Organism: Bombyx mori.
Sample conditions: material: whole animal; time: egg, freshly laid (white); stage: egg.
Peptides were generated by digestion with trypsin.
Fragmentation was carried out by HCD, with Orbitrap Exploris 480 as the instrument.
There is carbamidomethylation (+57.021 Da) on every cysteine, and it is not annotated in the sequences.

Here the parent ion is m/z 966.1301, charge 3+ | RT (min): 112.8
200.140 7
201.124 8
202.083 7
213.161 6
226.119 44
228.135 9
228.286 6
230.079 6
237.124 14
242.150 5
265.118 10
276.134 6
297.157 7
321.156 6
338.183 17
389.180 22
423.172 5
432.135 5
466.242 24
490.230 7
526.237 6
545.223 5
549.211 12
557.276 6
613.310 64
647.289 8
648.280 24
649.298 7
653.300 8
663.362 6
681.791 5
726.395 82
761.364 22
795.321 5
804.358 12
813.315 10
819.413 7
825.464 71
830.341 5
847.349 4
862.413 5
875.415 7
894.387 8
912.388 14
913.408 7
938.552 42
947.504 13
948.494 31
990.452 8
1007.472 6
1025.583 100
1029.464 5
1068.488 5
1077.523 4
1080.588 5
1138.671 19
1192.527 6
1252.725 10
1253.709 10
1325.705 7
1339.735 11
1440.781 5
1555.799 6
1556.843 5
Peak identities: IN-CO internal = 200.140, LS internal = 201.124, SN internal = 202.083, VI internal = 213.161, PQ internal = 226.119, IN internal = 228.135, ND internal = 230.079, a2 = 237.124, b2 = 265.118, FQ internal = 276.134, y2-NH3 = 321.156, y2 = 338.183, PQY internal = 389.180, YCV internal = 423.172, NDSD internal = 432.135, y3 = 466.242, b4 = 490.230, PQYC internal = 549.211, y4 = 613.310, PQYCV internal = 648.280, b5 = 653.300, y5 = 726.395, PQYCVI internal = 761.364, b6-H2O = 795.321, b6 = 813.315, y6 = 825.464, b7-H2O = 894.387, b7 = 912.388, y7 = 938.552, b8-H2O = 1007.472, y8 = 1025.583, y9 = 1138.671, y10 = 1252.725, y11 = 1339.735, y12 = 1440.781, y13 = 1555.799
Rank 1: YTPQYCVINDSDTSNLSLVLFQYR (confidence 0.99)
Formula: C129H194N32O42S
Theoretical neutral mass: 2895.3749 Da
Precursor mass error: -2.2 ppm
Bonds covered: 17 of 23
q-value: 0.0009
Order not shown by the fragments: Y1-T2, P3-Q4, I8-S11, Y23-R24